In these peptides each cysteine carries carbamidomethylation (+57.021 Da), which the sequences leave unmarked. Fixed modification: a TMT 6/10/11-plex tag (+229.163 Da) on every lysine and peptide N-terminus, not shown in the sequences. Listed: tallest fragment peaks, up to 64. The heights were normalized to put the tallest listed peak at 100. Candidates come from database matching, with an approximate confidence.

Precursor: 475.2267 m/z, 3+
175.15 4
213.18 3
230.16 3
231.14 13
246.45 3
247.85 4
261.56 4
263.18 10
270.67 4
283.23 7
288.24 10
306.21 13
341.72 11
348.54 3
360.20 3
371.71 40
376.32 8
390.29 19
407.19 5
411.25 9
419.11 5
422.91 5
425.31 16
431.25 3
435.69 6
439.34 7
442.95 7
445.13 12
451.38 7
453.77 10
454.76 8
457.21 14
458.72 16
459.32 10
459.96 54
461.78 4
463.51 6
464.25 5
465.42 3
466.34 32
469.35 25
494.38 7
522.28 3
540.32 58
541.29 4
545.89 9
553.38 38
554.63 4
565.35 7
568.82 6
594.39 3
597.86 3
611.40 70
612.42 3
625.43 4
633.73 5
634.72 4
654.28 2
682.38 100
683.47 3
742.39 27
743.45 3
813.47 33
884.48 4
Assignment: CYEMAS[Formyl]HLR, 0.90
Molecular formula: C57[13C]4H95N16[15N]O18S2
Theoretical neutral mass: 1422.6587 Da
Mass error: -0.3 ppm
Explained intensity: 60%
Cleavages seen: 8 of 8
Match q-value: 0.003
Taxon: Homo sapiens
Order not shown by the fragments: none
Peak annotations: 175.15 y1, 270.67 y4 2+, 288.24 y2, 306.21 y5 2+, 341.72 b3 2+, 371.71 y6 2+, 390.29 b1, 425.31 y3, 469.35 precursor-H2O 3+, 540.32 y4, 541.29 y4 iso1, 553.38 b2, 568.82 b7 2+, 594.39 y5-NH3, 611.40 y5, 612.42 y5 iso1, 625.43 b8 2+, 682.38 b3, 683.47 b3 iso1, 742.39 y6, 743.45 y6 iso1, 813.47 b4, 884.48 b5

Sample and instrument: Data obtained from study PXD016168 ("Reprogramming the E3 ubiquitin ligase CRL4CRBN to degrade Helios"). In terms of species, the sample is from Homo sapiens. Conditions of this sample: run type: fraction series; strain: Jurkat; material: cells; health: T-cell acute lymphoblastic leukemia cell line; time: 4 hours; tmt channels: vehicle (DMSO) x3, ALV1 1 µM, ALV2 1 µM; fraction: 18. Peptides were generated by digestion with trypsin. Setup: Orbitrap Fusion Lumos, CID. MS2 resolution: low (0.5 m/z tolerance).